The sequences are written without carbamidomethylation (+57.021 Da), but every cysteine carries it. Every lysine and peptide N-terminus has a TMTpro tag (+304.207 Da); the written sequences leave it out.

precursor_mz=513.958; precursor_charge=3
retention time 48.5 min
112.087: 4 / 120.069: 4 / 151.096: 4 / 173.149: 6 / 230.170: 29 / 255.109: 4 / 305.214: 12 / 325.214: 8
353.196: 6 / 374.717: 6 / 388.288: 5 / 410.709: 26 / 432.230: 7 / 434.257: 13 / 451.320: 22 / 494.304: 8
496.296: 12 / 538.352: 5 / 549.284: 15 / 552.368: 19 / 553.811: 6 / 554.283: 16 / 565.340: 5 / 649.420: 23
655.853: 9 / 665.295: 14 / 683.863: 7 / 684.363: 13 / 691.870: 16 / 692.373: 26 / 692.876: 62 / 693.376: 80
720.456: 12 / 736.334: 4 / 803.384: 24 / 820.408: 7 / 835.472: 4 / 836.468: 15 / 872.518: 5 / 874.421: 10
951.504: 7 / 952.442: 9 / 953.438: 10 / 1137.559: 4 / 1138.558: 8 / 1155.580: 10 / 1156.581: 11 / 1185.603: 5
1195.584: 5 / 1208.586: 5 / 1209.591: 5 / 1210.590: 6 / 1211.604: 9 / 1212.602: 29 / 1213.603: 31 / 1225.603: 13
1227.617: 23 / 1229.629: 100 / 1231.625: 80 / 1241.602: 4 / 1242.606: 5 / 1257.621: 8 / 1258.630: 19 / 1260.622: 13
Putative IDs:
  EDRDAPTK (confident, 99%)
Calculated monoisotopic mass: 1538.8550 Da; Intensity explained: 22%; Neutral mass: 1538.852 Da; Residues whose order the peaks leave open: none
Identified fragments:
  451.320 y1
  552.368 y2
  649.420 y3
  325.214 y3^2+
  720.456 y4
  496.296 y6^2+
  553.811 y7^2+
  434.257 b1
  549.284 b2
  353.196 b3^2+
  820.408 b4
  410.709 b4^2+
  803.384 b4-NH3
  874.421 b5-NH3
  112.087 imm R-NH3
  305.214 cleaved tag

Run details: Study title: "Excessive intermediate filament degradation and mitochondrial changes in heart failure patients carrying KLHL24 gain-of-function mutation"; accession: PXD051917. Organism(s): Homo sapiens. The digest was prepared with trypsin. Measured on Orbitrap Exploris 480 (HCD).